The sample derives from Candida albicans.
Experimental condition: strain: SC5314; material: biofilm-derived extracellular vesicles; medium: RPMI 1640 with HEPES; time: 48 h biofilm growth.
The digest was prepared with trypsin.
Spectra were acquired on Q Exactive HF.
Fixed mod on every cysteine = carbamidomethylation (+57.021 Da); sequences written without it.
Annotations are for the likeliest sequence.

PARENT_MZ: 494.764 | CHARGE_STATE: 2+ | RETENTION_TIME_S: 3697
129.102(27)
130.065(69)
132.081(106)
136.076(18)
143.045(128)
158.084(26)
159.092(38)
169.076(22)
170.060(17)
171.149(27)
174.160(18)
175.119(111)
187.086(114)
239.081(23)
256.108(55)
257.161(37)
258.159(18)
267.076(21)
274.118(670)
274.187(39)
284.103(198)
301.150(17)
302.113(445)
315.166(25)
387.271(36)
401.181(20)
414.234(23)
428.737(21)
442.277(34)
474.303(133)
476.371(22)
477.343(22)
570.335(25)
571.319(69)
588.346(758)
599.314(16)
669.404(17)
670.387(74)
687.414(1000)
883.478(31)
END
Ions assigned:
159.092 → immonium W
175.119 → y1
257.161 → y2-NH3
274.118 → a2
274.187 → y2
284.103 → b2-H2O
301.150 → int. VNS
302.113 → b2
315.166 → int. NSL
387.271 → y3
401.181 → b3
414.234 → int. VNSL
428.737 → y7-NH3^2
474.303 → y4
570.335 → y5-H2O
571.319 → y5-NH3
588.346 → y5
669.404 → y6-H2O
670.387 → y6-NH3
687.414 → y6
Sequence: DWVNSLVR
Match probability: 99%
Alternative assignments: n/a
Modifications: none
Formula: C44H69N13O13
Share of listed intensity explained: 82%
Bonds covered: 6 of 7
Protein match: Glucan endo-1,3-beta-D-glucosidase 1 (ENG1, Q5AIR7)
Location: 924-931
Protein's organism: Candida albicans
Stretches of unproven order: D1-W2